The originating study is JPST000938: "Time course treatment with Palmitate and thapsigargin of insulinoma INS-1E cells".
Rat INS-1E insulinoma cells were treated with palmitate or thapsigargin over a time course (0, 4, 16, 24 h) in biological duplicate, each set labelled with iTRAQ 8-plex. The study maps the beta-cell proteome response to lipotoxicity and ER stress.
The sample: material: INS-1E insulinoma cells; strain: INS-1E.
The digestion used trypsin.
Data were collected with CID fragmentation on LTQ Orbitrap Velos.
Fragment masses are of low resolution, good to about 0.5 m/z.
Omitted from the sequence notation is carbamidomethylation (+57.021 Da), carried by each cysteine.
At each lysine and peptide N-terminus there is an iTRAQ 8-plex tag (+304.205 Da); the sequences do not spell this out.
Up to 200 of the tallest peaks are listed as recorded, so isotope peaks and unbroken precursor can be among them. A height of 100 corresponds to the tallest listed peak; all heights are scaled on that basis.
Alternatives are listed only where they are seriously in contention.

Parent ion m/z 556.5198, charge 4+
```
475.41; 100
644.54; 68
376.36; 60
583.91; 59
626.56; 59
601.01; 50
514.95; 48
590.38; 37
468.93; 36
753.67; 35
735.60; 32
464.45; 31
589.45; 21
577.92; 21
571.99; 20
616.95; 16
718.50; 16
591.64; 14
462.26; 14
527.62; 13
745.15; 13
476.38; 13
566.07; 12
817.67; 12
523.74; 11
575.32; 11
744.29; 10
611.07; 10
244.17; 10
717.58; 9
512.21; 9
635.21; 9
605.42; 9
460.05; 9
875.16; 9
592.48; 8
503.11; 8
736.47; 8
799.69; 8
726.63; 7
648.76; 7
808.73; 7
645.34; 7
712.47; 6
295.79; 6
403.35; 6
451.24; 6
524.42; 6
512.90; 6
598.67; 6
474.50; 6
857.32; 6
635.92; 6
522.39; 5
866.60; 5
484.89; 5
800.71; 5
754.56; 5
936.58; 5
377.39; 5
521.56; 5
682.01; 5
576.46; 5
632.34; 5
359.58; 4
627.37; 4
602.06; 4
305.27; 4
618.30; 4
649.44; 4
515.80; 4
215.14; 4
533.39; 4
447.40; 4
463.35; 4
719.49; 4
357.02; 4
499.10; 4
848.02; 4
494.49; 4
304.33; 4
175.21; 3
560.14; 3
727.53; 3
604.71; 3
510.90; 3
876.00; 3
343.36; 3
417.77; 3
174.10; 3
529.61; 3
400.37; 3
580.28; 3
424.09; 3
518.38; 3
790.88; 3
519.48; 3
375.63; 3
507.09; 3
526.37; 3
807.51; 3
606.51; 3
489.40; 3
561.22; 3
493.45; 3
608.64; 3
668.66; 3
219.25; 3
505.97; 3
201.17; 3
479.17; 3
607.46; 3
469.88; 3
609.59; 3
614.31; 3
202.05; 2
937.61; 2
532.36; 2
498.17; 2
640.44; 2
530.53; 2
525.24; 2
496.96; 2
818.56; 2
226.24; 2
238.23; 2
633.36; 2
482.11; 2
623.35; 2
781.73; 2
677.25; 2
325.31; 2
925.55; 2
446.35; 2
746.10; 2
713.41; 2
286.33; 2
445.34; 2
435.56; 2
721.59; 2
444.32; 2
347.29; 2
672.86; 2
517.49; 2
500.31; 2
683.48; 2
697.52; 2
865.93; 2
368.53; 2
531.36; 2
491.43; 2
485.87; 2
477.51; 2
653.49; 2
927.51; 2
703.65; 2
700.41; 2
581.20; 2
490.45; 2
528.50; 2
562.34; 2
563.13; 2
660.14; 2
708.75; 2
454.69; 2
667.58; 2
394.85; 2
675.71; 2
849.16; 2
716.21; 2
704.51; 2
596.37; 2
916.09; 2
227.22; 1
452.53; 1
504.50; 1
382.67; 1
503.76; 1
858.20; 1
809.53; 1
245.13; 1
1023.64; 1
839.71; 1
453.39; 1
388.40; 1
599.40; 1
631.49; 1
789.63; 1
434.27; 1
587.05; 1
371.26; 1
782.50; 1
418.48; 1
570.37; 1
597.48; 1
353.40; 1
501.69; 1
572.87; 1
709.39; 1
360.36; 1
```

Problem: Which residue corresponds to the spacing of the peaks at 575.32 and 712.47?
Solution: Taking the difference yields 137.15, in agreement with histidine (H), residue mass 137.06.

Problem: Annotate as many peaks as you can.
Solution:
| m/z | ion |
|---|---|
| 175.21 | y1 +R |
| 403.35 | y3 +VE |
| 518.38 | y4 +D |
| 575.32 | y5 +G |
| 712.47 | y6 +H |
| 464.45 | y9 2+ +GAS |
| 514.95 | y10 2+ +T |
| 601.01 | y12 2+ +TA |
| 644.54 | y13 2+ +S |
| 753.67 | y14 2+ +W[+31.9898] |
| 817.67 | y15 2+ +Q |
| 875.16 | y16 2+ +D |
| 583.91 | y16 3+ |
| 616.95 | y17 3+ +V |
| 376.36 | b1 +A |
| 475.41 | b2 +V |
| 590.38 | b3 +D |
| 718.50 | b4 +Q |
| 936.58 | b5 +W[+31.9898] |
| 468.93 | b5 2+ |
| 377.39 | b1 13C |
| 476.38 | b2 13C |
| 576.46 | y5 13C |
| 713.41 | y6 13C |
| 719.49 | b4 13C |
| 937.61 | b5 13C |

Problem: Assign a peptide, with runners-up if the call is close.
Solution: AVDQW[+31.9898]STATGASHGDVER, probability 90%